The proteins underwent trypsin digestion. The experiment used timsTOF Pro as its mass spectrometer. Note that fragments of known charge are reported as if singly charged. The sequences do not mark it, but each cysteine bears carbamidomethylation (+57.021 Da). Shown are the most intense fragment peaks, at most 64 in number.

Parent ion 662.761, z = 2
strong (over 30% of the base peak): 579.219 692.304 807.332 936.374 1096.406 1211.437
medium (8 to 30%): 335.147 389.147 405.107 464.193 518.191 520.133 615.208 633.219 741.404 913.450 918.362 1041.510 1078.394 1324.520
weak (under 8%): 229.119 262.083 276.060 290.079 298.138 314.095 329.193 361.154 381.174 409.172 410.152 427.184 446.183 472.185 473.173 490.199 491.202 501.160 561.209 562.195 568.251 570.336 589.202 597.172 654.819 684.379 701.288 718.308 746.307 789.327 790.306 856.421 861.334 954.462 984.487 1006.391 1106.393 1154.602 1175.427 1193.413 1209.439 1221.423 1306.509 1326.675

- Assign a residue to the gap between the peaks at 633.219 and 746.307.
  A difference of 113.088 is observed; it matches leucine or isoleucine (L/I), residue mass 113.084.

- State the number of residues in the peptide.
  It contains 10 residues.

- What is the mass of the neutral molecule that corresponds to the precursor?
  1323.507 Da, obtained as 2 × (m/z − 1.00728).

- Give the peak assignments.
  y2 +CR 335.15, y3 +E 464.19, y4 +D 579.22, y5 +I 692.30, y6 +D 807.33, y7 +E 936.37, y8 +C 1096.41, y9 +N(+0.98) 1211.44, b2 +LN(+0.98) 229.12, b3 +C 389.15, b4 +E 518.19, b5 +D 633.22, b6 +I 746.31, b7 +D 861.33, y3-H2O 446.18, y4-H2O 561.21, y4-NH3 562.20, y6-H2O 789.33, y6-NH3 790.31, y7-H2O 918.36, y8-H2O 1078.39, y9-H2O 1193.41, b5-H2O 615.21, a3 361.15, a4 490.20, a6 718.31, parent 1324.52, int(CE) 290.08, int(N(+0.98)CE) 405.11, int(N(+0.98)CED) 520.13

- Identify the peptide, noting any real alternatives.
  LN(+0.98)CEDIDECR (0.99)